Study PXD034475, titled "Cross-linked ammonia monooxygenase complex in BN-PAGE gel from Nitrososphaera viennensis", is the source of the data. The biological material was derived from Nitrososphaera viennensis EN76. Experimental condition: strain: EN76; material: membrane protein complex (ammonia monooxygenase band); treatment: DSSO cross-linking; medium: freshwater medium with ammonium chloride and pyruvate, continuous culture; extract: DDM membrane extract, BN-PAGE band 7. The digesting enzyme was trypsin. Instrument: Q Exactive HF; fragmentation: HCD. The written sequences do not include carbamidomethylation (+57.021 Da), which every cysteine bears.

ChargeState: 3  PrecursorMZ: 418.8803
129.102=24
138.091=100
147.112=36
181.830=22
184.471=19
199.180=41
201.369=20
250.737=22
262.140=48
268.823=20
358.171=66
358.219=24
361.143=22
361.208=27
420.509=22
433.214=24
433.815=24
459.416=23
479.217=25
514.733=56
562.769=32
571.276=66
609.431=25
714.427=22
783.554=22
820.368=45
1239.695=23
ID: LLAHSNEEVDK, 99%
Modified residues: none; Elemental formula: C53H87N15O20; Error: -4.9 ppm; Intensity explained: 45%; Backbone bonds with an ion: 7 of 10; Protein match: Uncharacterized protein (NVIE_018270, A0A060HSE2); Protein positions: 44-54; Protein's organism: Nitrososphaera viennensis; Precursor neutral mass: 1253.619 Da
Peak assignments:
129.102=24 y1-H2O
138.091=100 n/a
147.112=36 y1
181.830=22 n/a
184.471=19 n/a
199.180=41 a2
201.369=20 n/a
250.737=22 n/a
262.140=48 y2
268.823=20 n/a
358.171=66 n/a
358.219=24 n/a
361.143=22 n/a
361.208=27 y3
420.509=22 n/a
433.214=24 n/a
433.815=24 n/a
459.416=23 n/a
479.217=25 y8²⁺
514.733=56 y9²⁺
562.769=32 y10-NH3²⁺
571.276=66 y10²⁺
609.431=25 n/a
714.427=22 n/a
783.554=22 n/a
820.368=45 y7
1239.695=23 n/a